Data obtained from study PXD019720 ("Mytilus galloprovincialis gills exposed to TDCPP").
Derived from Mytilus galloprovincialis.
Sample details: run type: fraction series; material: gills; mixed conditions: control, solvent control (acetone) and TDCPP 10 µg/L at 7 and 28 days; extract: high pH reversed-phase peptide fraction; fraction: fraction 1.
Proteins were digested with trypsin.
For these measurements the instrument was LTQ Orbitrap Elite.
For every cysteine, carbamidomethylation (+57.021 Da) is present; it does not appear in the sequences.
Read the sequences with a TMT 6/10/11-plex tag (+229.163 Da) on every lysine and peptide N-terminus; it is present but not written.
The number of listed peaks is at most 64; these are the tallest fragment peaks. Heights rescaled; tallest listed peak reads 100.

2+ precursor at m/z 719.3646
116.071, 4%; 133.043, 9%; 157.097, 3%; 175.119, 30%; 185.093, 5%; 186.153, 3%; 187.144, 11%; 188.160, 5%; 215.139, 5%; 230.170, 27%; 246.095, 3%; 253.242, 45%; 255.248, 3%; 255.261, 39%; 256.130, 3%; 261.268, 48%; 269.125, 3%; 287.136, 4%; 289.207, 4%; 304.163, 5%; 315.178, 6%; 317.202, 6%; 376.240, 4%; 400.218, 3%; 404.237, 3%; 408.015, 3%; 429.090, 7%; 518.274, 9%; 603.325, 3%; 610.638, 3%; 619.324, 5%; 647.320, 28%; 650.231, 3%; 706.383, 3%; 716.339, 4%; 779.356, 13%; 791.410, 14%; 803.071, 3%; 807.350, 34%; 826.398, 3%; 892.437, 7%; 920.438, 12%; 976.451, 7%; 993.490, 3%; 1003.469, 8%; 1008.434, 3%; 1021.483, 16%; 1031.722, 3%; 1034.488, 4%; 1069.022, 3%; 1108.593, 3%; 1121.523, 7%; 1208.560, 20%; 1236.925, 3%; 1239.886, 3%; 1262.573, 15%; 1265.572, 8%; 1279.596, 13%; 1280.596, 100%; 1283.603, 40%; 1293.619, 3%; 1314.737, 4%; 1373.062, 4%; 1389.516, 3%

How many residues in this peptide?
It contains 10 residues.

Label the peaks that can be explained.
175.119: y1 +R, 304.163: y2 +E, 791.410: y6, 1034.488: y8 +NE, 1121.523: y9 +S, 317.202: b1 +S, 404.237: b2 +S, 518.274: b3 +N, 647.320: b4 +E, 807.350: b5 +C, 920.438: b6 +I, 1021.483: b7 +T, 287.136: y2-NH3, 400.218: y3-NH3, 1003.469: b7-H2O, 289.207: a1, 376.240: a2, 619.324: a4, 779.356: a5, 892.437: a6, 993.490: a7, 133.043: Imm-C(cam), 230.170: whole tag

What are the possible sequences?
SSNECITIER
Conf.: confident, 99%

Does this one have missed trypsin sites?
Missed sites: 0.